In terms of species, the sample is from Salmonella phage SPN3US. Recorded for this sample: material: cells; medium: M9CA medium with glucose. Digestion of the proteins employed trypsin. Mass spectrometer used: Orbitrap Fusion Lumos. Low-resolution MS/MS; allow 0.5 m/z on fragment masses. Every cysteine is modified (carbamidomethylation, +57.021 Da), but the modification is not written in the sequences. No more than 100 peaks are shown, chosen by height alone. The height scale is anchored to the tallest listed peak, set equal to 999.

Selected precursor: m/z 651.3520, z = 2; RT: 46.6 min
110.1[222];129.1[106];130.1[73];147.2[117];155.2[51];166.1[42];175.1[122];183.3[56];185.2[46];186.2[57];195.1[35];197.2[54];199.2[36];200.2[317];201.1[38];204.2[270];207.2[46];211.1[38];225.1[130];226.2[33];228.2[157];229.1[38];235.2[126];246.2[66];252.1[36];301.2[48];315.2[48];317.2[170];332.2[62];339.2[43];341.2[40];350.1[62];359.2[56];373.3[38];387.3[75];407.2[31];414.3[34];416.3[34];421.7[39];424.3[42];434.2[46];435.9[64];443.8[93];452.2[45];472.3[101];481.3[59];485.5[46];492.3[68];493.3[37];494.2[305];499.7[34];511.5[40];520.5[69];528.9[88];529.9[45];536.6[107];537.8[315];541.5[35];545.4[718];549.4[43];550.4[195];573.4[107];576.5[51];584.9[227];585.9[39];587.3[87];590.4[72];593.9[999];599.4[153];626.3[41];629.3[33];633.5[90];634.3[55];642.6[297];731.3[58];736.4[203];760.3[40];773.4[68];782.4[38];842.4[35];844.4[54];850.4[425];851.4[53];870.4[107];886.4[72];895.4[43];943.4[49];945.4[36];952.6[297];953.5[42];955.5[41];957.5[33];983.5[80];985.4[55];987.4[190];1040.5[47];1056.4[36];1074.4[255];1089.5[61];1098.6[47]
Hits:
- NLSHNYTLLAR: 0.99
Modified residues: none
Formula: C57H92N18O17
Precursor mass error: +0.5 ppm
Explained intensity: 34%
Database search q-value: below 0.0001
Fragment matches: y1 175.1, y2 246.2, y3 359.2, y4 472.3, y5 573.4, y6 736.4, y7 850.4, y8 987.4, y8^2 494.2, y9 1074.4, y9^2 537.8, b2 228.2, b3 315.2, b4 452.2, b8 943.4, y3-18 341.2, b2-17 211.1, b4-18 434.2, a2 200.2, b9^2 or y9-18^2 528.9, prec-18^2 642.6, imm(H) 110.1, y7 13C 851.4